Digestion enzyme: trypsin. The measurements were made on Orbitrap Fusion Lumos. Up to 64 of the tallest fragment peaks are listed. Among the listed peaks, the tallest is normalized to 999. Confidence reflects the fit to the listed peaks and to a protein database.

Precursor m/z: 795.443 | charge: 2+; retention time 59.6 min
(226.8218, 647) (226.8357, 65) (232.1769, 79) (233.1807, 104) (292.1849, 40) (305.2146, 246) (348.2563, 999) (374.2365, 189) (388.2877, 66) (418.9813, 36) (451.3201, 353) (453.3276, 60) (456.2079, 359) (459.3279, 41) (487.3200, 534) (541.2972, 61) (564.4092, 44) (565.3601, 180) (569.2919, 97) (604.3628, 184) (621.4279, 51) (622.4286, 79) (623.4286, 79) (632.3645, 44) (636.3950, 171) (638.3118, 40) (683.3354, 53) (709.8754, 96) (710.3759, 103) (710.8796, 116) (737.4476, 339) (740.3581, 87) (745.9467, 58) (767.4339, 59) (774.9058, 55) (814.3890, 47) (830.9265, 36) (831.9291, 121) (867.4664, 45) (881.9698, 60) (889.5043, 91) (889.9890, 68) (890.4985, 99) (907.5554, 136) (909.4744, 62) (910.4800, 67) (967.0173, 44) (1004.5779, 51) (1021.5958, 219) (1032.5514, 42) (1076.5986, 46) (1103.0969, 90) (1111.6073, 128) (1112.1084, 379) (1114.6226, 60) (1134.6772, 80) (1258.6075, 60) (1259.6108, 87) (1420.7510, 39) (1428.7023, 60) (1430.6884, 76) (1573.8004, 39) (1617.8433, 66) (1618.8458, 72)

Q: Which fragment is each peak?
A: 451.3201 is y1, 565.3601 is y2, 636.3950 is y3, 737.4476 is y4, 907.5554 is y6, 1021.5958 is y7, 1134.6772 is y8, 456.2079 is b1, 569.2919 is b2, 683.3354 is b3, 740.3581 is b4, 1004.5779 is y7-17, 541.2972 is a2, 305.2146 is tag ion

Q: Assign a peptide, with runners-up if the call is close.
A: (+304.21)-C(+47.98)INGITANK(+304.21) - highly likely

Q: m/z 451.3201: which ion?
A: The ion observed at m/z 451.3201 is y1. It represents the last residue (K), charge 1+.

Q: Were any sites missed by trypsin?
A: The peptide contains none.

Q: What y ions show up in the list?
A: y1, y2, y3, y4, y6, y7 and y8.